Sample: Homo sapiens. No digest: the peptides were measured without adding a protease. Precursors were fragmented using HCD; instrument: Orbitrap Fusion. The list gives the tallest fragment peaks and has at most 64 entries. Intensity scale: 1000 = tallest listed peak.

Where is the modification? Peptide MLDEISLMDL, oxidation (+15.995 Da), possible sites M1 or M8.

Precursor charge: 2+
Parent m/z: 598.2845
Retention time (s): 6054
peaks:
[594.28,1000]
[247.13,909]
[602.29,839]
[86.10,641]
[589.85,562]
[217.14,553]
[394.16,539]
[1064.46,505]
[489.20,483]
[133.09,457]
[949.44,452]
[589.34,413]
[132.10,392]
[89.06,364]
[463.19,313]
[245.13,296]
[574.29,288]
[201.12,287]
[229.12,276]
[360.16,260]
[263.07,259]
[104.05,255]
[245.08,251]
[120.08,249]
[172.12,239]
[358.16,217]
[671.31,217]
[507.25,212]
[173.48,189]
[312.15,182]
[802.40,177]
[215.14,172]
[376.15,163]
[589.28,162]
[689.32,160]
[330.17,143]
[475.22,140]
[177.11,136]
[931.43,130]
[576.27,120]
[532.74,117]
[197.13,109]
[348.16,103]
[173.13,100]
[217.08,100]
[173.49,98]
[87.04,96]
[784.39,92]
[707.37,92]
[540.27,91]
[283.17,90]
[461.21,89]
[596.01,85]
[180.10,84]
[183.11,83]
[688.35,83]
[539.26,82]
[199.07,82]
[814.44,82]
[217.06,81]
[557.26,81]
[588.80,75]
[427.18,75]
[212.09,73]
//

The modification is assigned to M8: MLDEISLM[+15.9949]DL. The modification must be on M8, not on M1, to fit y3 at 394.16, y5 at 594.28 and b5 at 602.29.

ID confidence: 0.99
What each peak is:
86.10	L/I immonium
104.05	M immonium
132.10	y1
173.13	internal-IS-CO
183.11	internal-IS-H2O
201.12	internal-IS
217.08	internal-DE-CO
217.14	a2
229.12	y2-H2O
245.08	internal-DE
245.13	b2
247.13	y2
263.07	internal-M[+15.9949]D
330.17	y3-CH4SO
348.16	internal-SLM[+15.9949]
358.16	internal-LDE
360.16	b3
376.15	y3-H2O
394.16	y3
461.21	a4
463.19	internal-SLM[+15.9949]D
489.20	b4
507.25	y4
574.29	a5
576.27	y5-H2O
589.28	prec-H2O 2+
594.28	y5
602.29	b5
671.31	b6-H2O
689.32	b6
707.37	y6
784.39	b7-H2O
802.40	b7
931.43	b8-H2O
949.44	b8
1064.46	b9